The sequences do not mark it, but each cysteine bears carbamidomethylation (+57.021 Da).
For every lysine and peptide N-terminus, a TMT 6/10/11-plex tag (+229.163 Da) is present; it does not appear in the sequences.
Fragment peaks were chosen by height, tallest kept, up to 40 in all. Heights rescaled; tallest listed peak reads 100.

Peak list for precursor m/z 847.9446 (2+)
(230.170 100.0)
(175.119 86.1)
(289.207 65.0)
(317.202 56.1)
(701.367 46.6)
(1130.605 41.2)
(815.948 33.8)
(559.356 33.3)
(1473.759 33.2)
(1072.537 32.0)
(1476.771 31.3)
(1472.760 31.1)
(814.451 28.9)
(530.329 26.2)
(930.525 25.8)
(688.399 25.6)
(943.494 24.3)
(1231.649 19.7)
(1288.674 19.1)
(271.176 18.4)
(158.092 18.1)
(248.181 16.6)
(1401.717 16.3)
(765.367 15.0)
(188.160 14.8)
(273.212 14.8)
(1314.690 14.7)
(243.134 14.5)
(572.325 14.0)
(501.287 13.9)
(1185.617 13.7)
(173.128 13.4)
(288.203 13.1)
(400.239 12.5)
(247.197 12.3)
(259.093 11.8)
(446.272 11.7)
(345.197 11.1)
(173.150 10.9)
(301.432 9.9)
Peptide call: SM[Oxidation]TAELEELASIR
Conf.: almost certain, 99%
Competing matches: nothing close
Mods: oxidation on M2
Chemical formula: C68[13C]4H124N17[15N]O26S
Calculated monoisotopic mass: 1693.8759 Da
Precursor error: -0.8 ppm
Bonds covered: 9 of 12
Protein's organism: Mus musculus
Order not shown by the fragments: A4-E5, L6-E7, A10-S11
Fragment assignments:
(230.170 100.0) cleaved tag
(175.119 86.1) y1
(289.207 65.0) a1
(317.202 56.1) b1
(701.367 46.6) b5-CH4SO
(1130.605 41.2) y10
(815.948 33.8) prec-CH4SO²⁺
(559.356 33.3) y5
(1473.759 33.2) none
(1072.537 32.0) b8-CH4SO
(1476.771 31.3) none
(1472.760 31.1) none
(814.451 28.9) b6-CH4SO
(530.329 26.2) none
(930.525 25.8) y8
(688.399 25.6) y6
(943.494 24.3) b7-CH4SO
(1231.649 19.7) y11
(1288.674 19.1) none
(271.176 18.4) y2-NH3
(158.092 18.1) y1-NH3
(248.181 16.6) none
(1401.717 16.3) none
(765.367 15.0) b5
(188.160 14.8) none
(273.212 14.8) none
(1314.690 14.7) y12-CH4SO
(243.134 14.5) int. EL
(572.325 14.0) b4-CH4SO
(501.287 13.9) b3-CH4SO
(1185.617 13.7) b9-CH4SO
(173.128 13.4) none
(288.203 13.1) y2
(400.239 12.5) b2-CH4SO
(247.197 12.3) none
(259.093 11.8) int. EE
(446.272 11.7) y4
(345.197 11.1) none
(173.150 10.9) none
(301.432 9.9) none

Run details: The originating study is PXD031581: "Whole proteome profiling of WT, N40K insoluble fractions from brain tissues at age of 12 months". This one is from Mus musculus. Sample details: run type: fraction series; material: hippocampus; time: 12 months of age; extract: RIPA-insoluble fraction (8 M urea, 2% SDS); tmt mix: wild type and N40K transgenic; fraction: 28. Digestion enzyme: trypsin. Spectra were recorded on Q Exactive HF using HCD fragmentation.